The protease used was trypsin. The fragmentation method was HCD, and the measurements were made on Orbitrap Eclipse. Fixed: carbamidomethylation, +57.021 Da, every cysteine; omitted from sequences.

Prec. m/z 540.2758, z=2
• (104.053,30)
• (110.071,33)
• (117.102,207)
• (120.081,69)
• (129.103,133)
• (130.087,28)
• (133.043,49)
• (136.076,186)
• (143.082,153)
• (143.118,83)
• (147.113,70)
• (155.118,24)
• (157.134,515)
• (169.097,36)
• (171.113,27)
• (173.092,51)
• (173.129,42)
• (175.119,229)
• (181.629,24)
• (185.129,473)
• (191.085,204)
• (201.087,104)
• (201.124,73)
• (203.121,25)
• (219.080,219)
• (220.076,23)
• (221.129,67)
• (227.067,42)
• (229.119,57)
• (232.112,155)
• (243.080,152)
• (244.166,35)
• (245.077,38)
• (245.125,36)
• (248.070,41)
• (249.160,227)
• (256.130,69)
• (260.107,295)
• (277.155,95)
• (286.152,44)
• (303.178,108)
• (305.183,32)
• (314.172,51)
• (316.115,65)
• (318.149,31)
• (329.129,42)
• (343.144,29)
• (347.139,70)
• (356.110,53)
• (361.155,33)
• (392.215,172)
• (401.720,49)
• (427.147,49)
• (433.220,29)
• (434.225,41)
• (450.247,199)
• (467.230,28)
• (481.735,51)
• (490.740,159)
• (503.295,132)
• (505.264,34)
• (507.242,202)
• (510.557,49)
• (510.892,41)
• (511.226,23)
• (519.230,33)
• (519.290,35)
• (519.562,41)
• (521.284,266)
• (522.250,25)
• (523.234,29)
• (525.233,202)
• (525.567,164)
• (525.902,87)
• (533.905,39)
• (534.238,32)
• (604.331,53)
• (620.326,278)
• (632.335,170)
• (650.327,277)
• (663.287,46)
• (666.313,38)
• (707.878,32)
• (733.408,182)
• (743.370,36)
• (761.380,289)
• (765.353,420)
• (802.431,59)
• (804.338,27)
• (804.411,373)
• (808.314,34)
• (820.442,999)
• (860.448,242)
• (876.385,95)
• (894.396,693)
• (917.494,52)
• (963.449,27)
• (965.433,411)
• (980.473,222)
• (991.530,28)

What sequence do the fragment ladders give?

For the precursor at m/z 540.2758 in charge state 2+, the neutral mass is 1078.537 Da.

y series | from C-terminus | start H2O + H+ (19.018):
y1 147.113: +128.095 = K
y3 305.183: +158.070 = a gap, perhaps A + S, or G + T
y4 392.215: +87.032 = S
y5 507.242: +115.027 = D
y6 620.326: +113.084 = L/I
y7 733.408: +113.082 = L/I
y8 820.442: +87.034 = S
y9 980.473: +160.031 = C(+57.02)
From the last y ion to the intact peptide (MH+): 99.07 = V

Beginning at a proton (1.007), read the b ions from the N-terminus:
b2 260.107: +259.100 = a gap, perhaps C(+57.02) + V, or M + Q
b3 347.139: +87.032 = S

What the steps support is VCSLLDS<gap 158.070>K; they leave the rest open. L stands for leucine or isoleucine, which have the same mass.

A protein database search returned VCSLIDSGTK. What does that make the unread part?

The gap of 158.070 is GT, calculated 158.069.
Total: 1078.533 Da calculated, 1078.537 Da from the precursor.

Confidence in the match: 99%
Peaks accounted for:
147.113 → y1 +K
305.183 → y3 +GT
392.215 → y4 +S
507.242 → y5 +D
620.326 → y6 +I
733.408 → y7 +L
820.442 → y8 +S
980.473 → y9 +C
490.740 → y9^2+
260.107 → b2 +VC
347.139 → b3 +S
129.103 → y1-H2O
130.087 → y1-NH3
802.431 → y8-H2O
401.720 → y8-H2O^2+
963.449 → y9-NH3
481.735 → y9-H2O^2+
329.129 → b3-H2O
232.112 → a2
343.144 → internal-CSL-H2O
361.155 → internal-CSL
133.043 → imm(C(cam))
Further peaks fit a co-eluting peptide: SMVEEGTGLR, charge 2, m/z 539.76; its peaks: y1 175.119, b2 219.080, b3 318.149, y5 503.295, y6 632.335, y7 761.380, y8 860.448